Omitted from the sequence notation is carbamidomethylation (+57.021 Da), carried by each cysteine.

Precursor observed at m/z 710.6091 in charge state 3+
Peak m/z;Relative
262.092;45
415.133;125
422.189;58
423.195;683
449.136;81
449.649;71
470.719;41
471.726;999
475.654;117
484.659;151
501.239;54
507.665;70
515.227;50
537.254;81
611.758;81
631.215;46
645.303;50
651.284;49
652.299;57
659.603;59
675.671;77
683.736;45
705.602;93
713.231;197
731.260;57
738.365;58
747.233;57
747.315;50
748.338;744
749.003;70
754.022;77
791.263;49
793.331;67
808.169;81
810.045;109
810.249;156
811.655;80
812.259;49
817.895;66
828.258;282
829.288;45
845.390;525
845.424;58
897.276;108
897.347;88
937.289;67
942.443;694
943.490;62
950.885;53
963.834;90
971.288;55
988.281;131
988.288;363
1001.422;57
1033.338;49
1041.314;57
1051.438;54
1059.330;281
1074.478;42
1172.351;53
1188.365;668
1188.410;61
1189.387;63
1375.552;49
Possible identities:
  DHSDEEDCAEPPPCSTQR: 0.90
Modifications: only the fixed ones | Chemical formula: C82H124N26O37S2 | Precursor error: -0.3 ppm | Share of listed intensity explained: 63% | Bond coverage: 8 of 17 | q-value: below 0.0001
Interpreted peaks:
| m/z | ion |
|---|---|
| 423.195 | y7²⁺ |
| 471.726 | y8²⁺ |
| 651.284 | y5 |
| 713.231 | b6 |
| 731.260 | b13-H2O²⁺ |
| 748.338 | y6 |
| 810.249 | b7-H2O |
| 828.258 | b7 |
| 845.390 | y7 |
| 942.443 | y8 |
| 988.288 | b8 |
| 1041.314 | b9-H2O |
| 1059.330 | b9 |
| 1188.365 | b10 |

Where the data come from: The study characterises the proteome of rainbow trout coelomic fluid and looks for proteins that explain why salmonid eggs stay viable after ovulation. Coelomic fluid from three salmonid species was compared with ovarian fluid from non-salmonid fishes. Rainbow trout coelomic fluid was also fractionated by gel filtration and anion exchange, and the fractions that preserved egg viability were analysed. The protein sample was treated with trypsin for digestion. The instrument used was timsTOF Pro.